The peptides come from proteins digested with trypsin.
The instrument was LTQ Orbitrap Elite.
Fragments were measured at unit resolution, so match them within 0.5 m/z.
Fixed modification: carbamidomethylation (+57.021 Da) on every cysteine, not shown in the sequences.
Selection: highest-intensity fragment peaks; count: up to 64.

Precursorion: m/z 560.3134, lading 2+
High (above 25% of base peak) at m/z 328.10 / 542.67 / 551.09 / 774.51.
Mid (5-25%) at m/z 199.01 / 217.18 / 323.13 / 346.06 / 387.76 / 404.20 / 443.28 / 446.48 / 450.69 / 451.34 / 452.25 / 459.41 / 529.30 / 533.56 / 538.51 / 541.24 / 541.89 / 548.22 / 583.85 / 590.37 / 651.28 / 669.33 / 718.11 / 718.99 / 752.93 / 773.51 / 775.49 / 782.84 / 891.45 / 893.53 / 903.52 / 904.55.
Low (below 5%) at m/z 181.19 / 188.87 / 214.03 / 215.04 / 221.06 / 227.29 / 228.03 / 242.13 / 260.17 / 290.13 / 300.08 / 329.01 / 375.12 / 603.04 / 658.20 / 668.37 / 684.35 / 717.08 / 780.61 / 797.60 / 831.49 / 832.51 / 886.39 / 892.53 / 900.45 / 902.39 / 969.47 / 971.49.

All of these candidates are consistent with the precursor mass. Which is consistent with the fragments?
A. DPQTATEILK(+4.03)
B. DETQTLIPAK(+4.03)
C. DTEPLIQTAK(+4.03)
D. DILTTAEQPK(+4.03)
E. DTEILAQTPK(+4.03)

C, which is DTEPLIQTAK(+4.03).

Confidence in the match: confident
Ions assigned:
ion	m/z
b(2)-H2O	199.01
b(2)	217.18
y(3)	323.13
b(3)-H2O	328.10
b(3)	346.06
y(7)++	387.76
b(4) or y(8)-H2O++	443.28
y(4)	451.34
y(8)++	452.25
prec-H2O++	551.09
b(6)-H2O	651.28
b(6)	669.33
y(7)	774.51
y(7) iso1	775.49
y(8)	903.52
y(8) iso1	904.55
b(9)	969.47